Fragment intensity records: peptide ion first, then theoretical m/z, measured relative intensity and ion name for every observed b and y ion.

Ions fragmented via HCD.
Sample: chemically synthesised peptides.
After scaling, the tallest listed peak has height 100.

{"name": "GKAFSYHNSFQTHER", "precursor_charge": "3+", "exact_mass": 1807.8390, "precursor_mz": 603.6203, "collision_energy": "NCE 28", "productMz": [175.119, 186.124, 221.114, 257.161, 304.162, 396.195, 404.229, 441.220, 452.717, 453.217, 491.261, 496.733, 509.739, 542.268, 570.267, 578.268, 654.325, 659.800, 670.327, 703.316, 776.850, 791.383, 812.369, 817.395, 904.427, 905.426, 1018.470, 1155.529], "I": [8, 42, 3, 11, 3, 3, 3, 9, 2, 9, 2, 6, 7, 15, 5, 25, 5, 14, 16, 23, 41, 8, 100, 10, 12, 10, 18, 6], "ion": ["y1+", "b2+", "y3++", "b3+", "y2+", "b7++", "b4+", "y3+", "y7++", "b8++", "b5+", "b9++", "y8++", "y4+", "b10++", "y9++", "b6+", "y10++", "y5+", "y11++", "y12++", "b7+", "y13++", "y6+", "y7+", "b8+", "y8+", "y9+"]}

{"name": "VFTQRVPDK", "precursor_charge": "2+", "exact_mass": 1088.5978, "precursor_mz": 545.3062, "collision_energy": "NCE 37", "productMz": [147.113, 247.144, 262.140, 316.679, 348.192, 359.193, 371.714, 422.238, 458.261, 495.772, 614.362, 632.352, 731.420, 742.421, 843.468, 943.500, 990.537], "I": [66, 25, 15, 3, 3, 38, 2, 18, 6, 33, 14, 40, 10, 25, 100, 14, 31], "ion": ["y1+", "b2+", "y2+", "b5++", "b3+", "y3+", "y6++", "y7++", "y4+", "y8++", "y5+", "b5+", "b6+", "y6+", "y7+", "b8+", "y8+"]}

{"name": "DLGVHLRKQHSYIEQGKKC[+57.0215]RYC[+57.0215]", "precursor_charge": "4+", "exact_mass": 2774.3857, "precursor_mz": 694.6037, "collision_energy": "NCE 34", "productMz": [179.048, 229.118, 286.140, 342.112, 393.673, 457.720, 486.231, 498.213, 522.267, 550.260, 576.936, 592.836, 619.623, 636.352, 658.244, 671.324, 714.355, 717.884, 752.049, 752.855, 774.426, 786.339, 796.371, 797.736, 830.758, 838.947, 849.766, 914.434, 928.930, 971.455, 1099.514, 1228.556], "I": [88, 100, 94, 6, 18, 12, 18, 12, 18, 18, 6, 12, 6, 12, 65, 12, 12, 12, 24, 12, 6, 65, 24, 47, 6, 12, 41, 6, 18, 24, 12, 12], "ion": ["y1+", "b2+", "b3+", "y2+", "y5++", "y6++", "y7++", "y3+", "b5+", "y8++", "y13+++", "b10++", "y14+++", "b11++", "y4+", "y10++", "y16+++", "b12++", "y17+++", "y11++", "b13++", "y5+", "y12++", "y18+++", "y19+++", "b14++", "y20+++", "y6+", "y14++", "y7+", "y8+", "y9+"]}

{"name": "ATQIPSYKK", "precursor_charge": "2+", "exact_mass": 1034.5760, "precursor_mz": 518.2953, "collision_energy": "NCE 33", "productMz": [147.113, 173.092, 275.208, 301.151, 311.682, 414.235, 432.253, 438.271, 482.777, 525.303, 622.356, 735.440, 863.499, 964.546], "I": [4, 10, 7, 19, 6, 3, 2, 4, 5, 5, 100, 27, 13, 1], "ion": ["y1+", "b2+", "y2+", "b3+", "y5++", "b4+", "y7++", "y3+", "y8++", "y4+", "y5+", "y6+", "y7+", "y8+"]}

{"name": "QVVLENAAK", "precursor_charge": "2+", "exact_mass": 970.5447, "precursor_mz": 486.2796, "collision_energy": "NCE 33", "productMz": [147.113, 218.150, 228.134, 289.187, 323.182, 327.203, 372.716, 403.230, 532.273, 645.357, 744.425, 843.493], "I": [44, 21, 18, 17, 5, 5, 3, 37, 78, 100, 89, 8], "ion": ["y1+", "y2+", "b2+", "y3+", "y6++", "b3+", "y7++", "y4+", "y5+", "y6+", "y7+", "y8+"]}

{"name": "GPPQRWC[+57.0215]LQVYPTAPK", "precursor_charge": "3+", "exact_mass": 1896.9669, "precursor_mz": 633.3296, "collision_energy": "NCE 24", "productMz": [155.081, 244.166, 441.706, 452.250, 498.248, 513.303, 536.294, 562.277, 611.811, 676.366, 693.343, 722.373, 759.898, 775.435, 823.927, 872.454, 882.404, 903.493, 995.488, 1016.578], "I": [19, 6, 8, 2, 11, 15, 2, 19, 15, 19, 6, 2, 4, 17, 6, 100, 2, 9, 4, 4], "ion": ["b2+", "y2+", "b7++", "y8++", "b8++", "y5+", "b5+", "b9++", "b10++", "y6+", "b11++", "b6+", "y12++", "y7+", "y13++", "y14++", "b7+", "y8+", "b8+", "y9+"]}

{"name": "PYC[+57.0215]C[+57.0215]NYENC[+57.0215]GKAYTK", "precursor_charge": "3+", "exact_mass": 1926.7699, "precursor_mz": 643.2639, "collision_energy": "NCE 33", "productMz": [147.113, 248.160, 261.123, 305.682, 334.192, 411.224, 414.208, 421.154, 471.229, 482.261, 535.750, 581.185, 610.356, 617.282, 667.377, 674.304, 695.228, 754.319, 759.284, 827.408, 834.334, 858.291, 915.866, 941.451, 987.333, 1070.494, 1101.376, 1233.557, 1318.429, 1347.600, 1507.630], "I": [72, 87, 81, 4, 4, 53, 33, 82, 26, 91, 8, 37, 17, 17, 89, 12, 100, 40, 18, 66, 89, 38, 45, 91, 24, 52, 7, 24, 3, 22, 14], "ion": ["y1+", "y2+", "b2+", "y5++", "y6++", "y3+", "y7++", "b3+", "y8++", "y4+", "y9++", "b4+", "y5+", "y10++", "y6+", "y11++", "b5+", "y12++", "b12++", "y7+", "y13++", "b6+", "y14++", "y8+", "b7+", "y9+", "b8+", "y10+", "b10+", "y11+", "y12+"]}

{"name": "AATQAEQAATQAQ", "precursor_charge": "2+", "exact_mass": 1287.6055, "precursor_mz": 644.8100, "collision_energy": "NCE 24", "productMz": [143.081, 147.076, 218.114, 244.129, 346.172, 372.188, 443.225, 447.220, 518.257, 572.267, 589.294, 700.326, 717.353, 771.363, 842.400, 846.395, 917.432, 943.448, 1045.491, 1071.506, 1142.544], "I": [5, 100, 100, 8, 24, 23, 29, 43, 26, 35, 29, 33, 19, 39, 38, 8, 5, 14, 2, 17, 30], "ion": ["b2+", "y1+", "y2+", "b3+", "y3+", "b4+", "b5+", "y4+", "y5+", "b6+", "y6+", "b7+", "y7+", "b8+", "b9+", "y8+", "y9+", "b10+", "y10+", "b11+", "b12+"]}

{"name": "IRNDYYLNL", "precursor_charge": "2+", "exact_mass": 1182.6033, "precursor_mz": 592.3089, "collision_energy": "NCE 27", "productMz": [132.102, 246.145, 270.192, 331.666, 359.229, 413.198, 469.740, 499.262, 526.762, 662.326, 825.389, 938.473, 1052.516, 1070.526], "I": [10, 39, 2, 2, 5, 7, 5, 11, 3, 39, 100, 91, 26, 1], "ion": ["y1+", "y2+", "b2+", "b5++", "y3+", "b6++", "b7++", "b4+", "b8++", "b5+", "b6+", "b7+", "b8+", "y8+"]}

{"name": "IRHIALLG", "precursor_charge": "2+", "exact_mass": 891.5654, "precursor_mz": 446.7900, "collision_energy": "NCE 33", "productMz": [189.123, 260.671, 270.192, 296.190, 352.732, 407.251, 409.274, 520.335, 591.373, 704.457], "I": [25, 23, 5, 57, 15, 40, 2, 17, 100, 79], "ion": ["y2+", "b4++", "b2+", "b5++", "b6++", "b3+", "b7++", "b4+", "b5+", "b6+"]}

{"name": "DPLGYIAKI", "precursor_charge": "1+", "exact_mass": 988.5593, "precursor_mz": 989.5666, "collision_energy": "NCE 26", "productMz": [260.197, 326.171, 331.234, 383.193, 444.318, 546.256, 607.381, 659.340, 664.403, 730.377, 858.472, 874.540], "I": [4, 2, 4, 13, 12, 36, 7, 59, 15, 59, 19, 100], "ion": ["y2+", "b3+", "y3+", "b4+", "y4+", "b5+", "y5+", "b6+", "y6+", "b7+", "b8+", "y8+"]}

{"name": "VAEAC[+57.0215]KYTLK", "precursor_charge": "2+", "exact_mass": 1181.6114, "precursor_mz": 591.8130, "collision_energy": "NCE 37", "productMz": [147.113, 171.113, 260.197, 300.155, 361.245, 371.193, 406.720, 442.239, 506.760, 524.308, 531.223, 542.279, 652.403, 659.318, 812.433, 822.381, 883.471, 923.429, 1012.513, 1083.550], "I": [57, 100, 23, 24, 25, 6, 11, 24, 13, 43, 3, 35, 27, 2, 38, 6, 52, 4, 34, 22], "ion": ["y1+", "b2+", "y2+", "b3+", "y3+", "b4+", "y6++", "y7++", "y8++", "y4+", "b5+", "y9++", "y5+", "b6+", "y6+", "b7+", "y7+", "b8+", "y8+", "y9+"]}

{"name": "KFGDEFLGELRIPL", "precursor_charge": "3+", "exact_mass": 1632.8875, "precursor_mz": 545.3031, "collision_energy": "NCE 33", "productMz": [132.102, 229.155, 276.171, 306.216, 333.192, 342.239, 362.669, 399.248, 419.211, 448.219, 455.790, 498.340, 577.262, 611.424, 646.835, 703.377, 724.330, 740.466, 797.488, 837.414, 894.436, 910.572, 1023.478], "I": [1, 100, 5, 2, 2, 6, 1, 3, 1, 11, 2, 21, 34, 50, 52, 15, 72, 17, 98, 7, 4, 7, 3], "ion": ["y1+", "y2+", "b2+", "y5++", "b3+", "y3+", "b6++", "y7++", "b7++", "b4+", "y8++", "y4+", "b5+", "y5+", "b11++", "b12++", "b6+", "y6+", "y7+", "b7+", "b8+", "y8+", "b9+"]}

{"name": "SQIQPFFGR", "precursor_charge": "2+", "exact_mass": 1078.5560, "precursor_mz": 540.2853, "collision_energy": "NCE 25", "productMz": [216.098, 232.140, 312.169, 329.182, 379.209, 432.740, 457.241, 526.277, 623.330, 751.389, 848.430, 864.473], "I": [72, 4, 2, 23, 2, 3, 11, 2, 100, 40, 1, 47], "ion": ["b2+", "y2+", "y5++", "b3+", "y3+", "y7++", "b4+", "y4+", "y5+", "y6+", "b7+", "y7+"]}